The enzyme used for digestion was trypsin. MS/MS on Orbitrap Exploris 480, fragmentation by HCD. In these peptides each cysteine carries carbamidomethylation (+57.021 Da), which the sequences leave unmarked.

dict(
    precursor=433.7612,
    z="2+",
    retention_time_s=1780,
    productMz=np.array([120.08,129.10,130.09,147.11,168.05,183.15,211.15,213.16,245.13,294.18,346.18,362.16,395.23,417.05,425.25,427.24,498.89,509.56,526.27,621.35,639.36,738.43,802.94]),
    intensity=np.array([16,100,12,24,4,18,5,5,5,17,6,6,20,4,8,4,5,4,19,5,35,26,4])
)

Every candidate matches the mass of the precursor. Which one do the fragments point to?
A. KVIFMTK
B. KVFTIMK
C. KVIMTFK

Answer C: KVIMTFK.

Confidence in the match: 0.99
Peaks accounted for:
mz,ion
147.11,y1
294.18,y2
395.23,y3
526.27,y4
639.36,y5
738.43,y6
129.10,y1-H2O
130.09,y1-NH3
621.35,y5-H2O
211.15,b2-NH3
425.25,precursor-NH3(2+)
213.16,VI internal
245.13,IM internal
346.18,IMT internal
120.08,imm. F